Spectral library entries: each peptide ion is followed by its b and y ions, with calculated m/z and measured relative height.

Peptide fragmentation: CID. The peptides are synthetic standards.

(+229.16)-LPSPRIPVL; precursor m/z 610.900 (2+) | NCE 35
- 231.170: 2.0 y_2
- 328.223: 3.0 y_3
- 343.254: 36.0 b_1
- 391.250: 19.0 y_7^2+
- 439.777: 1.0 y_8^2+
- 441.307: 1.0 y_4
- 447.292: 4.0 b_6^2+
- 495.819: 2.0 b_7^2+
- 527.339: 5.0 b_3
- 545.353: 11.0 b_8^2+
- 694.461: 3.0 y_6
- 780.493: 2.0 b_5
- 781.493: 2.0 y_7
- 878.546: 100.0 y_8

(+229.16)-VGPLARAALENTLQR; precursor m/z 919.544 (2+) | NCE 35
- 303.178: 3.5 y_2
- 329.239: 18.6 b_1
- 386.260: 11.6 b_2
- 416.262: 5.8 y_3
- 483.313: 2.3 b_3
- 517.309: 7.0 y_4
- 539.850: 5.8 b_9^2+
- 586.331: 3.5 y_10^2+
- 596.397: 15.1 b_4
- 604.372: 7.0 b_10^2+
- 631.352: 70.9 y_5
- 661.393: 11.6 b_11^2+
- 667.434: 15.1 b_5
- 678.391: 2.3 y_12^2+
- 711.917: 22.1 b_12^2+
- 726.918: 15.1 y_13^2+
- 755.428: 23.3 y_14^2+
- 760.395: 9.3 y_6
- 768.459: 36.0 b_13^2+
- 823.535: 26.7 b_6
- 832.488: 100.0 b_14^2+
- 873.479: 11.6 y_7
- 894.572: 14.0 b_7
- 944.516: 18.6 y_8
- 965.609: 8.1 b_8
- 1015.553: 36.0 y_9
- 1078.693: 12.8 b_9
- 1171.654: 2.3 y_10
- 1207.736: 77.9 b_10
- 1242.691: 2.3 y_11
- 1321.779: 10.5 b_11
- 1422.827: 7.0 b_12
- 1452.828: 2.3 y_13
- 1509.850: 5.8 y_14
- 1535.911: 11.6 b_13
- 1663.969: 53.5 b_14

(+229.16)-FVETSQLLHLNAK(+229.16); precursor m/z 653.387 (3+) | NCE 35
- 376.276: 23.0 y_1
- 377.239: 5.0 b_1
- 406.253: 35.0 y_5^2+
- 447.313: 27.0 y_2
- 462.795: 8.0 y_6^2+
- 476.307: 4.0 b_2
- 519.337: 3.0 y_7^2+
- 561.356: 100.0 y_3
- 583.366: 2.0 y_8^2+
- 605.350: 12.0 b_3
- 626.882: 3.0 y_9^2+
- 642.861: 59.0 b_9^2+
- 674.440: 75.0 y_4
- 677.406: 7.0 y_10^2+
- 699.403: 42.0 b_10^2+
- 706.397: 4.0 b_4
- 741.927: 2.0 y_11^2+
- 756.425: 27.0 b_11^2+
- 791.943: 22.0 b_12^2+
- 793.429: 11.0 b_5
- 811.499: 34.0 y_5
- 921.488: 23.0 b_6
- 924.583: 6.0 y_6
- 1034.572: 22.0 b_7
- 1037.667: 2.0 y_7
- 1147.656: 36.0 b_8

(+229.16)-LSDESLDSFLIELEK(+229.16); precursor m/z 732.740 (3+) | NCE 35
- 343.254: 2.6 b_1
- 374.226: 1.3 y_4^2+
- 376.276: 70.1 y_1
- 430.768: 5.2 y_5^2+
- 487.310: 15.6 y_6^2+
- 505.318: 100.0 y_2
- 545.313: 1.3 b_3
- 560.844: 1.3 y_7^2+
- 604.360: 5.2 y_8^2+
- 618.402: 37.7 y_3
- 661.874: 5.2 y_9^2+
- 674.356: 6.5 b_4
- 718.416: 11.7 y_10^2+
- 747.445: 27.3 y_4
- 761.388: 5.2 b_5
- 761.932: 5.2 y_11^2+
- 860.529: 13.0 y_5
- 874.472: 5.2 b_6
- 973.613: 5.2 y_6
- 989.499: 3.9 b_7
- 1076.531: 2.6 b_8
- 1223.599: 10.4 b_9
- 1336.683: 11.7 b_10
- 1449.767: 9.1 b_11
- 1578.810: 1.3 b_12

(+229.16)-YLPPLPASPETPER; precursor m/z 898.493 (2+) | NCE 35
- 393.234: 36.0 b_1
- 401.214: 2.0 y_3
- 502.262: 10.0 y_4
- 506.318: 54.0 b_2
- 603.370: 2.0 b_3
- 645.838: 23.0 y_12^2+
- 728.357: 5.0 y_6
- 813.507: 11.0 b_5
- 815.389: 3.0 y_7
- 981.597: 2.0 b_7
- 983.479: 21.0 y_9
- 1068.629: 3.0 b_8
- 1096.563: 2.0 y_10
- 1193.616: 11.0 y_11
- 1290.669: 100.0 y_12
- 1294.724: 7.0 b_10
- 1395.772: 2.0 b_11
- 1403.753: 12.0 y_13
- 1621.867: 2.0 b_13